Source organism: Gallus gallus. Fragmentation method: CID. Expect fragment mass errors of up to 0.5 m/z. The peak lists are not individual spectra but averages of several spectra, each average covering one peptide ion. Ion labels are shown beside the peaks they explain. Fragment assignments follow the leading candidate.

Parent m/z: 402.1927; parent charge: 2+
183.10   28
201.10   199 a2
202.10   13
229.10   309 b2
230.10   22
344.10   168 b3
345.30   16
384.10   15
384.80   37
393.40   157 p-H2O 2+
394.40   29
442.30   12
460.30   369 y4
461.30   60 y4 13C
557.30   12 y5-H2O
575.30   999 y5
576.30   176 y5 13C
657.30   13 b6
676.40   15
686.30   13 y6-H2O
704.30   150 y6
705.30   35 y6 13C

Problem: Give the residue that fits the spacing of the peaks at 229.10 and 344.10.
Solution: For a gap of 115.00, the match is aspartate (D), with residue mass 115.03.

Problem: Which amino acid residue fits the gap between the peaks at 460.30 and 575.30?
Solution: Gap: 115.00 | Match: aspartate (D) | Residue mass: 115.03

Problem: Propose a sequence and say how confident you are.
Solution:
1) VEDPSEK: firm

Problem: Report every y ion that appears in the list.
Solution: y4, y5 and y6.

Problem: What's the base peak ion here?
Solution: m/z 575.30 represents y5, namely the last 5 residues (DPSEK), charge 1+.

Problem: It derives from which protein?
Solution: Mucin-5B (MUC5B, Q98UI9), residues 195 to 201.

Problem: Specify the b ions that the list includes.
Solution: b2, b3 and b6.